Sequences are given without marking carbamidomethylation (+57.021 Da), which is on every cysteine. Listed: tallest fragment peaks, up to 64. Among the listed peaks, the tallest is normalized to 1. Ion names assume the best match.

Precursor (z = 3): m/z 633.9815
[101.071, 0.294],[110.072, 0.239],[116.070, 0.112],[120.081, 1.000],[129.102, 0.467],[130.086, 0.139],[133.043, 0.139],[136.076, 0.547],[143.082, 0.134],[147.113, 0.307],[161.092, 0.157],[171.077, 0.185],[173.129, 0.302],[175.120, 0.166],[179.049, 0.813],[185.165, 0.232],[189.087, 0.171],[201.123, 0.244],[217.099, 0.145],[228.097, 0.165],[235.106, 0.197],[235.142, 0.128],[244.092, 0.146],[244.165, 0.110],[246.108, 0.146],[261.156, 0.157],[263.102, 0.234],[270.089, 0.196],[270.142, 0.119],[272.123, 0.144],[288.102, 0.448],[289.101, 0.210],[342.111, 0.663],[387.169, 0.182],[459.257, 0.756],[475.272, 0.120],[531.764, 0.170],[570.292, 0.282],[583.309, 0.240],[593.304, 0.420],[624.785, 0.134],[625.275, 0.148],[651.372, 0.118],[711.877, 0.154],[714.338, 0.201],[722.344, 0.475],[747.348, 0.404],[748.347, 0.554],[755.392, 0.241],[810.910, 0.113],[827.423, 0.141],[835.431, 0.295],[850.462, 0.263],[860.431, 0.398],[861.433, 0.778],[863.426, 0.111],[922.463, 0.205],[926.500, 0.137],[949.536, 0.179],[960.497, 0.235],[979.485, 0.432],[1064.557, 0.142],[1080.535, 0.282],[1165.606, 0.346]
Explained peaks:
mz,ion
147.11,y1 +K
651.37,y5
850.46,y7 +QA
949.54,y8 +V
475.27,y8²⁺
1064.56,y9 +D
1165.61,y10 +T
583.31,y10²⁺
711.88,y13²⁺ +SAV
755.39,y14²⁺ +S
263.10,b2 +FD
129.10,y1-H2O
130.09,y1-NH3
810.91,y15-NH3²⁺
235.11,a2
228.10,int SSA-H2O
246.11,int SSA
101.07,immonium Q
110.07,immonium H
120.08,immonium F
Top candidate: FDQSSAVTDVQANRPHK
Confidence: 0.99
Not ruled out: n/a
Modified residues: none
Calculated monoisotopic mass: 1898.9235 Da
Share of listed intensity explained: 29%
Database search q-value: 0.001
Protein: RRM domain-containing protein (DPMN_017848, A0A9D4S7U8)
Position in protein: 120-136
Observed mass: 1898.923 Da
Termini: one end was not made by the enzyme
Stretches of unproven order: F1-D2, S5-V7, Q11-A12, N13-H16

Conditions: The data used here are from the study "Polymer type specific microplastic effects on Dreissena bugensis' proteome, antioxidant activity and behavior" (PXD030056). Species: Dreissena rostriformis bugensis. The sample: material: digestive gland. Protease used: trypsin. MS instrument: Q Exactive HF-X.